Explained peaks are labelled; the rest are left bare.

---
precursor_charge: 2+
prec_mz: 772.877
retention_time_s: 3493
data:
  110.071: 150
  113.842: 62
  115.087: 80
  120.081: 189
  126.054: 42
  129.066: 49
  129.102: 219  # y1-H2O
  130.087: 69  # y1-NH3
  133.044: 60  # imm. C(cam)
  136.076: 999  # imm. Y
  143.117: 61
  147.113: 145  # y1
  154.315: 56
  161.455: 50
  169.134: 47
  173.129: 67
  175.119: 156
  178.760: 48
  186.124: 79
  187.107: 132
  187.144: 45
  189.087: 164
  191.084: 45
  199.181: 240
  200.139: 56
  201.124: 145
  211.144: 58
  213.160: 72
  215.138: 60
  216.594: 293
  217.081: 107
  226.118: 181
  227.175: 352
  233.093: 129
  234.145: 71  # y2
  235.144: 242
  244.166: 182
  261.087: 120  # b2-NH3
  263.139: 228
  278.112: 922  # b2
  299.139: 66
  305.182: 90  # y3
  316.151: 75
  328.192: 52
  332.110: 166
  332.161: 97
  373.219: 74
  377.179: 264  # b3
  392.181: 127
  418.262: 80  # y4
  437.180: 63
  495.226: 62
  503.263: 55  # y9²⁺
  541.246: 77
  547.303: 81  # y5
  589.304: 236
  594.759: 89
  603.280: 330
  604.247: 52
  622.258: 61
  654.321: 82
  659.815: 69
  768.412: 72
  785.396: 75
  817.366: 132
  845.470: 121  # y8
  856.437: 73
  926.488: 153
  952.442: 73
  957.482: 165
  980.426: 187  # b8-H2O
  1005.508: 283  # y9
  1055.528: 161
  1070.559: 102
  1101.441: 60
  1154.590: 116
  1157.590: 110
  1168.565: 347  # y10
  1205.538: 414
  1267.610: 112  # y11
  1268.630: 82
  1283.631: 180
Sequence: YNVYC[Carbamidomethyl]GQLELASK
Estimated confidence: firm, 99%
PTMs: carbamidomethylation on C5
Elemental formula: C68H105N17O22S
Intensity explained: 36%
Bond coverage: 9 of 12
Neutral mass: 1543.739 Da
Stretches of unproven order: Y1-N2, G6-L8

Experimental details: The proteins had been digested by trypsin. Fragmentation was carried out by HCD, with Q Exactive HF-X as the instrument.